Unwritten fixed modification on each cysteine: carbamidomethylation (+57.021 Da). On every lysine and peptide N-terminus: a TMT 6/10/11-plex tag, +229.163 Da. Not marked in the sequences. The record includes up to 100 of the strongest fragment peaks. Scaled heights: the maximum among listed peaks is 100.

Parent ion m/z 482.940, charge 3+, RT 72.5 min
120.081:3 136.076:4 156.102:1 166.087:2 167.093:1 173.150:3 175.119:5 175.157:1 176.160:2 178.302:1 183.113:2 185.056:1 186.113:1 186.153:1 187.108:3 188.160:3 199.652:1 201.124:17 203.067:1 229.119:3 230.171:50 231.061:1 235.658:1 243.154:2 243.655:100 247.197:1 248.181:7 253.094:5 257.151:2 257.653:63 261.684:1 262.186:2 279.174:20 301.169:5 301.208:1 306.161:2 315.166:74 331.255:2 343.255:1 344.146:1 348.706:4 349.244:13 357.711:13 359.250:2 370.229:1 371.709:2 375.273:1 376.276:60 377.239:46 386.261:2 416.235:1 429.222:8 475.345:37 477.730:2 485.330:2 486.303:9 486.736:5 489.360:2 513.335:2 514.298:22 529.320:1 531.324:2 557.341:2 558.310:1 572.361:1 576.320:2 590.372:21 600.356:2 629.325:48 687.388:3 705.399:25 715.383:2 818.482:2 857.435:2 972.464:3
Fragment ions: y1 +K 376.276; y2 +V 475.345; y3 +D 590.372; y4 +D 705.399; y5 +I 818.482; b1 +F 377.239; b2 +H 514.298; b2++ 257.653; b3 +D 629.325; b3++ 315.166; b4++ +I 371.709; b5 +D 857.435; b5++ 429.222; b6 +D 972.464; b6++ 486.736; y1-NH3 359.250; y3-H2O 572.361; y4-H2O 687.388; b3-H2O++ 306.161; b6-H2O++ 477.730; a1 349.244; a2 486.303; int. DI-CO 201.124; int. DD-CO 203.067; int. DI 229.119; int. DD 231.061; int. HD 253.094; int. DID 344.146; immonium F 120.081; whole tag 230.171
Proposed peptides:
* FHDIDDVK (confident, 99%)
Formula: C60[13C]8H105N13[15N]2O19
Monoisotopic mass: 1445.7920 Da
Share of listed intensity explained: 71%
Bonds covered: 7 of 7
Protein: Inorganic pyrophosphatase 2, mitochondrial (Ppa2, Q91VM9)
Taxon: Mus musculus
Order not fixed by the main ion series: none

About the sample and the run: The specimen is from Mus musculus. Conditions of this sample: material: spinal cord, Triton X-100 insoluble fraction; extract: 0.5% Triton X-100 insoluble fraction. enzyme=trypsin. The measurements were made on Orbitrap Fusion Lumos.